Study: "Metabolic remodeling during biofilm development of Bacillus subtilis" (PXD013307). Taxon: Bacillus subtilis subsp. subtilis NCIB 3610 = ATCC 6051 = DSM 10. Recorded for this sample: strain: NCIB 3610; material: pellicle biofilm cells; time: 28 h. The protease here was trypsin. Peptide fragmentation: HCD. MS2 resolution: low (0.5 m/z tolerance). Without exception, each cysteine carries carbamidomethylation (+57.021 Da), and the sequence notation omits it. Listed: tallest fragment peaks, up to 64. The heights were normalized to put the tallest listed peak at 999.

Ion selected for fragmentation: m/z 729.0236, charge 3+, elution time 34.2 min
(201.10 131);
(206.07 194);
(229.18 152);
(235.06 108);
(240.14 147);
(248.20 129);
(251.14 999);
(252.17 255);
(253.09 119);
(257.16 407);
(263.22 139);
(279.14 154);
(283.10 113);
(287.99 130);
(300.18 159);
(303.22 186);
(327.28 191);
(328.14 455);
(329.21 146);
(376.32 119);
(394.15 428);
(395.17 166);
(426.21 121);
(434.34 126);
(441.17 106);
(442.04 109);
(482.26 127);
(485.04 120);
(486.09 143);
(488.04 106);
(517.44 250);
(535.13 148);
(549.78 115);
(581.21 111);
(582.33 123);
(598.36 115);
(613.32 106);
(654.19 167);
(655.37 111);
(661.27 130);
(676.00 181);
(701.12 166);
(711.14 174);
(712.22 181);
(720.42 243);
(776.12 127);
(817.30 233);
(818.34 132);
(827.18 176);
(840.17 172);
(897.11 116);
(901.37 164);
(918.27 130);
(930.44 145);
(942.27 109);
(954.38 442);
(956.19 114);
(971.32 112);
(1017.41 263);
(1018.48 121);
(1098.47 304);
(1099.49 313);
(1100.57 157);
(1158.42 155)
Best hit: MFDIEEAHNPAIYHVDRK
Probability: 0.99
PTMs: none
Monoisotopic mass: 2184.0422 Da
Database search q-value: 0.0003
Organism: Bacillus subtilis
Identified fragments:
251.14,a2
279.14,b2
303.22,y2
328.14,y5(2+)
394.15,b3
517.44,y4 or y13(3+)
549.78,y9(2+)
654.19,y5
711.14,y12(2+)
817.30,y6
818.34,y6 13C
840.17,y14(2+)
930.44,y7
942.27,b16(2+)
954.38,y16(2+)
1098.47,y9